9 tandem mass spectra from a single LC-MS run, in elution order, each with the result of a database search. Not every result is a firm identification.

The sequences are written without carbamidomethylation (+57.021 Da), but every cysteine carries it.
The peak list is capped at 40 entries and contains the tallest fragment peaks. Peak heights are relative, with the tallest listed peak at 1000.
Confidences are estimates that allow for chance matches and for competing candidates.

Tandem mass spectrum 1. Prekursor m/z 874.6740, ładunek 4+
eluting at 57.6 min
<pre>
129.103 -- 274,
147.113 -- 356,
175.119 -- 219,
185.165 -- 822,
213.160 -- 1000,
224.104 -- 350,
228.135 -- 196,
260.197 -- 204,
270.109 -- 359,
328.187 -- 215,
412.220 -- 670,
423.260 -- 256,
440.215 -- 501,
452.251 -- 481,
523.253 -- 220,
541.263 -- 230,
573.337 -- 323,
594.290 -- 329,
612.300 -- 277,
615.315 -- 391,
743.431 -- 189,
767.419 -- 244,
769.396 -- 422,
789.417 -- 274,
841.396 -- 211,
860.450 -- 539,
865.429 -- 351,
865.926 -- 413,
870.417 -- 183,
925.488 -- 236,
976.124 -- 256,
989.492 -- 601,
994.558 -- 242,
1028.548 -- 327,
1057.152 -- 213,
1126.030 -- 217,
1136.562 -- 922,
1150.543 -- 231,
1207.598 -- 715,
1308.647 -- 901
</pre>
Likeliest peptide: VLLNEGANIEDHNENGHTPLMEAASAGHVEVAR picked at isotope +1 - favoured, 75% / VLLNEGANIEDHNEN(deam)GHTPLMEAASAGHVEVAR - outside chance, 10%
Species: Homo sapiens
Peak assignments, taking the likeliest candidate: b2 213.160, a2 185.165, y15++ 769.396, y5 573.337, b4-NH3 423.260, y28+++ 976.124, y7 767.419, y9 925.488, y1 175.119, internal VEV 328.187, y30+++ 1057.152

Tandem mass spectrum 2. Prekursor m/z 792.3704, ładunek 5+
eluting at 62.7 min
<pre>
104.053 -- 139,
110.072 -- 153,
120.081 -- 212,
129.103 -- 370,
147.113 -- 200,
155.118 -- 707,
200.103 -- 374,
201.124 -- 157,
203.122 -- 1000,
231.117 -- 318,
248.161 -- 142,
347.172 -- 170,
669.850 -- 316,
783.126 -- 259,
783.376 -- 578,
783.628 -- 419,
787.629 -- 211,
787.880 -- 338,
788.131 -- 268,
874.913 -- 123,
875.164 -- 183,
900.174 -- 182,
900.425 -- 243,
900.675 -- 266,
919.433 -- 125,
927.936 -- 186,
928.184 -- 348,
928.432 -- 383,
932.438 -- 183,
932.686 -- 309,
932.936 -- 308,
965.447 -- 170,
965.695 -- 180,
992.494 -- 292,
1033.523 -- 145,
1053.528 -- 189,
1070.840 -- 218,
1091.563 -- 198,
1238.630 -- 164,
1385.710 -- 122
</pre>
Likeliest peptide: VMETSAQSSGDHQEQHVSVQEMQELKETLNQAETK picked at isotope +1 - uncertain, 55%
Peak assignments: a2 203.122, y1-H2O 129.103, b2 231.117, y28+++ 1070.840, y1 147.113, y18++ 1053.528, imm. H 110.072, y9 1033.523, y2 248.161, imm. M 104.053

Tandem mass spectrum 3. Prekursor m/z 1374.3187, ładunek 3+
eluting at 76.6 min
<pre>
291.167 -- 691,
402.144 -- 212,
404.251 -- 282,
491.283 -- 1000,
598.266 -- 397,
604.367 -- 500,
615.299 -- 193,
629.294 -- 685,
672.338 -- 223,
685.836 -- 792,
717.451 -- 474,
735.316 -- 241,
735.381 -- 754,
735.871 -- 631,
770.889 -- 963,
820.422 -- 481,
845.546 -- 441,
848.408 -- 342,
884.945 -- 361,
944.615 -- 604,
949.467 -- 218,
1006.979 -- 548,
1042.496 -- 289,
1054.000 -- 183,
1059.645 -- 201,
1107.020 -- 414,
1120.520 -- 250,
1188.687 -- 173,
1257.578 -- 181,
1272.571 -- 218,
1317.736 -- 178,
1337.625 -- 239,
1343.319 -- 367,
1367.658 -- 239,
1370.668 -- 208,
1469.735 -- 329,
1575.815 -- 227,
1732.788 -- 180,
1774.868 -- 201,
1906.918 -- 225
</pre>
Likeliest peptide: (ac)-CGSGPVHISGQHLVAVEEDAESEDEEEEDVKLLSISGK - probable, 90%
Species: Homo sapiens
Order taken from the database: C1-D19, A20-E21, S22-D24, S36-K38
Peak assignments: y5 491.283, y3 291.167, y9 944.615, y6 604.367, y7 717.451, y8 845.546, y4 404.251, y14 1575.815, y17 1906.918, y10 1059.645, y19++ 1054.000, y12 1317.736, y11 1188.687

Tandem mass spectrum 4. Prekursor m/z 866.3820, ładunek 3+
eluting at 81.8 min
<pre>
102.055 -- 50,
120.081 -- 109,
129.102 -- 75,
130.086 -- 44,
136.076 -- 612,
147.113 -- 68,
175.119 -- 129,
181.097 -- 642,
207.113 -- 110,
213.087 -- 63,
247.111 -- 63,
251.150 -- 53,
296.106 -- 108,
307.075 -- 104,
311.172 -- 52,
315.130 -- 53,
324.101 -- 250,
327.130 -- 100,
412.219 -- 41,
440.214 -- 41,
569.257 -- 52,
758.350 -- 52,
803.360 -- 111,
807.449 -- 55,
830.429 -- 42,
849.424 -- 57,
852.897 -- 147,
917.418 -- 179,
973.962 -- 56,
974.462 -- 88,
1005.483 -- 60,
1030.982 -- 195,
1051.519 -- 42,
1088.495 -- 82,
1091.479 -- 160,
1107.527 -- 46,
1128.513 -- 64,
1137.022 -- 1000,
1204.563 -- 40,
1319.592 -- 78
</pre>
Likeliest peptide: YCPDNLEVYFEDEDRAELYR picked at isotope +1 - probable, 90%
Species: Homo sapiens
Order taken from the database: Y1-C2, Y9-D12, E13-D14, R15-Y19
Peak assignments: y18++ 1137.022, imm. Y 136.076, b2 324.101, y16++ 1030.982, y14++ 917.418, y13++ 852.897, y1 175.119, y12++ 803.360, imm. F 120.081, a2 296.106, internal PDN 327.130, y15++ 13C 974.462, y17++ 1088.495, y18-NH3++ 1128.513, internal PD 213.087, y15++ 973.962, y6 807.449, y18+++ 758.350, internal PDNLE 569.257, imm. E 102.055, y8 1051.519, internal PDNL 440.214

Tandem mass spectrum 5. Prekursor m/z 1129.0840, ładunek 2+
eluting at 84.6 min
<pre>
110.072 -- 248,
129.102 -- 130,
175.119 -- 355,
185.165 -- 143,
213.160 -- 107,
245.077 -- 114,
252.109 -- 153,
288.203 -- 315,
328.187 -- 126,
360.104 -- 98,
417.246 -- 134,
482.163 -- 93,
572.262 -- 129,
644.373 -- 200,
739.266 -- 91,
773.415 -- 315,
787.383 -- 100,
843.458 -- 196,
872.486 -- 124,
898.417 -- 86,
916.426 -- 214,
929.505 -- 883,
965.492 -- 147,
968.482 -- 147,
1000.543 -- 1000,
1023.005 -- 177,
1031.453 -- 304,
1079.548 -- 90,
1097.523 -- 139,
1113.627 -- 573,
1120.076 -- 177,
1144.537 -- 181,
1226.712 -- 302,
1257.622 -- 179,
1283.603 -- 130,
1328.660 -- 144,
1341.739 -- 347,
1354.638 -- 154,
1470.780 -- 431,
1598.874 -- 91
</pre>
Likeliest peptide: VLDEDSKEDLLAGVENLEIR - secure, 99%
Species: Homo sapiens
Order taken from the database: E4-D5, N16-L17
Peak assignments: y9 1000.543, y8 929.505, y10 1113.627, y13 1470.780, y1 175.119, y12 1341.739, y6 773.415, y2 288.203, b9 1031.453, y11 1226.712, b8 916.426, y5 644.373, y15++ 843.458, b10 1144.537, b11 1257.622, precursor-H2O++ 1120.076, y18++ 1023.005, y17++ 965.492, b12 1328.660, a2 185.165, y3 417.246, b5 572.262, b3 328.187, y7 872.486, internal DE 245.077, b2 213.160, b7 787.383, internal DED 360.104, y14 1598.874, y19++ 1079.548, b8-H2O 898.417

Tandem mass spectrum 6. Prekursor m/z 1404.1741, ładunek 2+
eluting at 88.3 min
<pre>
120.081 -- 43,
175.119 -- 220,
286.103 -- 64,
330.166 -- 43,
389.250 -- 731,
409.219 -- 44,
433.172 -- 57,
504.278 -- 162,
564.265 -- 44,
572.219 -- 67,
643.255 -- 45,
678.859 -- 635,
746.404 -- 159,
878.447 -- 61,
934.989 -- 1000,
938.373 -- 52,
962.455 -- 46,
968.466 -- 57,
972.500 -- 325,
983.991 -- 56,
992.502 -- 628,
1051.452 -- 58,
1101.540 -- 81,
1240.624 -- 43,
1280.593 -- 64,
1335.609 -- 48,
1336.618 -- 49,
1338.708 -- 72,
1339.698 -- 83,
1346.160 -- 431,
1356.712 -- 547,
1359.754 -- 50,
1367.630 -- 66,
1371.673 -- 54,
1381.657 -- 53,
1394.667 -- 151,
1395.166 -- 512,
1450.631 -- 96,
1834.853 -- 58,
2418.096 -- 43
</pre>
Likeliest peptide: DTSFLGSDDIGNIDVREPELEDLTR picked at isotope +1 - probable, 90%
Species: Homo sapiens
Order taken from the database: T2-L5, G6-D8, G11-I13, V15-R16, P18-E19, L20-E21, L23-T24
Peak assignments: y16++ 934.989, y3 389.250, y17++ 992.502, y11 1356.712, precursor-NH3++ 1395.166, y24++ 1346.160, y8 972.500, y1 175.119, y4 504.278, y6 746.404, precursor-H2O++ 1394.667, b14 1450.631, y9 1101.540, y11-H2O 1338.708, b3-H2O 286.103, y15++ 878.447, b10 1051.452, b17 1834.853, b4-H2O 433.172, y17-NH3++ 983.991, b9 938.373, b13 13C 1336.618, b13 1335.609, b5 564.265, y10-NH3 1240.624, internal DLT 330.166, imm. F 120.081, b22 2418.096

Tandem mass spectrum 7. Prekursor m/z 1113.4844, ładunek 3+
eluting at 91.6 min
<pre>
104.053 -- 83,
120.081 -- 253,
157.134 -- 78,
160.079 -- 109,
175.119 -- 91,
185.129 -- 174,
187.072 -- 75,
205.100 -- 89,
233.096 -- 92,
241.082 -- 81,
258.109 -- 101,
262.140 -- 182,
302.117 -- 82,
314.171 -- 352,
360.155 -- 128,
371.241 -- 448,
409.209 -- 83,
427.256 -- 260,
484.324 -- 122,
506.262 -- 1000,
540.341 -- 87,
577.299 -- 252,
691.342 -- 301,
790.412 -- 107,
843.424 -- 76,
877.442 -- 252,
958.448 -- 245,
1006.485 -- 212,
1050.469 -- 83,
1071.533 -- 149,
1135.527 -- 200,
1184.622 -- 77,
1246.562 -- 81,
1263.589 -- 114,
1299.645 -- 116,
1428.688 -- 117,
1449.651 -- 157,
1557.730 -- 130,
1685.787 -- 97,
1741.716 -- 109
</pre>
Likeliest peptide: MTSAFIDHFGFNDEEFGEQEESVNAPFDK picked at isotope +1 - probable, 90%
Species: Homo sapiens
Order taken from the database: M1-T2, S3-F9, G10-E15, G17-E18, D28-K29
Peak assignments: y4 506.262, y6 691.342, imm. F 120.081, y5 577.299, y8 877.442, y9 1006.485, y10 1135.527, y2 262.140, y13 1449.651, internal PFD 360.155, y11 1263.589, b15 1741.716, y7 790.412, internal EQ 258.109, b2 233.096, a2 205.100, y3 409.209, b9 1050.469, imm. M 104.053, b3-H2O 302.117, y11-NH3 1246.562, internal GE 187.072

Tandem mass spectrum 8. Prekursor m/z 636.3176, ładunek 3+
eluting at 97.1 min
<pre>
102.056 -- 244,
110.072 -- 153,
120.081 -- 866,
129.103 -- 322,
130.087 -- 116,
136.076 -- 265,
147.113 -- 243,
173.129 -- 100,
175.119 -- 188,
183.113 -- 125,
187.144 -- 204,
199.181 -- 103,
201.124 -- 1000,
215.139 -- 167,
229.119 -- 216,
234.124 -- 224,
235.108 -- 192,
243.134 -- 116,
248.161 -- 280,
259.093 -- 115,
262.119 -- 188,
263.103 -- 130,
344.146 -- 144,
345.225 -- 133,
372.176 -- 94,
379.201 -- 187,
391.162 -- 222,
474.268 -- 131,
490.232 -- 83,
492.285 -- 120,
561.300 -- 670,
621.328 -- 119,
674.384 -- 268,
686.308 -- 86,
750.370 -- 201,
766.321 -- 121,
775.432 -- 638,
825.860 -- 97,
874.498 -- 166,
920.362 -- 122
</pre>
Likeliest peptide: NFEVEADDLVTISELGR - secure, 99%
Species: Homo sapiens
Order taken from the database: N1-F2, E5-D8, L15-G16
Peak assignments: internal VT 201.124, imm. F 120.081, y5 561.300, y7 775.432, y6 674.384, imm. E 102.056, a2 234.124, b3 391.162, internal TI-CO 187.144, b2 262.119, y1 175.119, internal TI 215.139, y8 874.498, y3 345.225, y4 474.268, internal VT-H2O 183.113, b8 920.362, internal EL 243.134, internal VT-CO 173.129, b4 490.232
Likely co-fragmented peptide: DIDFLKEEEHDCFLEEIMTK, 4+, precursor 636.04. Ions: y1 147.113, b2 229.119, y2 248.161, b3 344.146, y3 379.201, y4 492.285, y5 621.328, y6 750.370

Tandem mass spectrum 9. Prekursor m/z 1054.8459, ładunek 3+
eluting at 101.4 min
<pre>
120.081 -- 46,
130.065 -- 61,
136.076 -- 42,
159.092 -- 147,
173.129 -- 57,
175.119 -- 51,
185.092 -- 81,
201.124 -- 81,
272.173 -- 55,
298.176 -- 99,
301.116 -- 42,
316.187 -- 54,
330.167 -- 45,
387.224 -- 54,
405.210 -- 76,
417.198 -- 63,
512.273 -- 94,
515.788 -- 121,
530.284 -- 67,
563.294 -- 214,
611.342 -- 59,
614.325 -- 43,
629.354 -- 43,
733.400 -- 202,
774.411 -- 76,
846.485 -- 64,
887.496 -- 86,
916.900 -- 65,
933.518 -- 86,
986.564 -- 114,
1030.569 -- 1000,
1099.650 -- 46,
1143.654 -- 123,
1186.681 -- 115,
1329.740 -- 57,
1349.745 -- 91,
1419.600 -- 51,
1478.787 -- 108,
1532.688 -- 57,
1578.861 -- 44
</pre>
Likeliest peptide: TTLAYGDMNHEWIGNEWLPSLGLPQYR picked at isotope +1 - probable, 90%
Species: Homo sapiens
Order taken from the database: T1-L3, Y5-W12, G14-E16, G22-L23, P24-Y26
Peak assignments: y9 1030.569, y4 563.294, y6 733.400, imm. W 159.092, y10 1143.654, y9++ 515.788, b3-H2O 298.176, y8 933.518, internal SL 201.124, b2-H2O 185.092, b16++ 916.900, y7 846.485, y11 1329.740, internal SL-CO 173.129, b13 1532.688, b4 387.224, b3 316.187, y1 175.119, b12 1419.600, imm. Y 136.076, internal GNE 301.116

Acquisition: This one is from Homo sapiens. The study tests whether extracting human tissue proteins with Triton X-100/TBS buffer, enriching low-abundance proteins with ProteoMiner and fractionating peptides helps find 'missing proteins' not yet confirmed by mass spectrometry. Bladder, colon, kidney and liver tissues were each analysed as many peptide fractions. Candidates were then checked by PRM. Conditions of this sample: material: bladder tissue; method: LC-MS/MS, Q Exactive HF. The proteins underwent trypsin digestion. The fragmentation method was HCD.